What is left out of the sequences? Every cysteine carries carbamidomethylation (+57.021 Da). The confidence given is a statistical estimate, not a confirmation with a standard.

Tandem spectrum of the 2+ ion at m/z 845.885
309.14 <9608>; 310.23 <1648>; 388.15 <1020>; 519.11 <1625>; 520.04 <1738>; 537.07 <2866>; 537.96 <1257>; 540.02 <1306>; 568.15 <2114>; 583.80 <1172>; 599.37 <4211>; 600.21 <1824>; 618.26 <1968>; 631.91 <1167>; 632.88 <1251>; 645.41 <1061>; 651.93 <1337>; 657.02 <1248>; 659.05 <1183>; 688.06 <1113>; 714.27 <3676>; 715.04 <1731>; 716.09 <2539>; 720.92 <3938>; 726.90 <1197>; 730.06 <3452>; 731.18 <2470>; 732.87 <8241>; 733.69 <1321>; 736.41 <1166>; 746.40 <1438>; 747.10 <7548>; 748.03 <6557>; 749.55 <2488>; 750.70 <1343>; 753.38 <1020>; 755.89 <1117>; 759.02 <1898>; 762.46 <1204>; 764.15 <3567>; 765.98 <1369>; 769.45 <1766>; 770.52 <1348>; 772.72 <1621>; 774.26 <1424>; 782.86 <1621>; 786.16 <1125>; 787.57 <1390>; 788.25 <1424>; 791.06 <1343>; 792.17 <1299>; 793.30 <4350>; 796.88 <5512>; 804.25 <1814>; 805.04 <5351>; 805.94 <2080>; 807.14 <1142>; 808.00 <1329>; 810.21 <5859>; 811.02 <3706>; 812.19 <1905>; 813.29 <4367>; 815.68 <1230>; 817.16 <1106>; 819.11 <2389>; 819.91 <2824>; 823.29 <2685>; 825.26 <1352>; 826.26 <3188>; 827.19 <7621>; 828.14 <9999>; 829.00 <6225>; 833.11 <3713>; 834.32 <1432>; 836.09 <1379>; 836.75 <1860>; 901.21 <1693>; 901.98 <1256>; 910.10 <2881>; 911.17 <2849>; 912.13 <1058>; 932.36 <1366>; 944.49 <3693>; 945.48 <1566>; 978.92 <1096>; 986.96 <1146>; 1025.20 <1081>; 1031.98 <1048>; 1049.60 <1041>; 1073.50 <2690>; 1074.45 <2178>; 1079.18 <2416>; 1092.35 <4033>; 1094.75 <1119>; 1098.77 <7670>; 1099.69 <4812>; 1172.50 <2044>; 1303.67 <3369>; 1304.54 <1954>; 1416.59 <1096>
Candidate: SYHMVDEDDPILEK
Conf.: 0.99
Modified residues: none | Formula: C73H111N17O27S | Intensity explained: 14% | Cleavages seen: 6 of 13 | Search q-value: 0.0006 | Order not fixed by the main ion series: S1-Y2, D6-D8, P10-K14
Fragment ions:
599.37 → y5
714.27 → y6
1073.50 → y9
1172.50 → y10
1303.67 → y11
720.92 → y12^2
388.15 → b3
519.11 → b4
618.26 → b5
1092.35 → b9
836.75 → prec-H2O^2
1074.45 → y9 M+1
1304.54 → y11 M+1

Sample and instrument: The proteins were cleaved with trypsin. MS2 fragmentation method: CID. Fragment masses are of low resolution, good to about 0.5 m/z.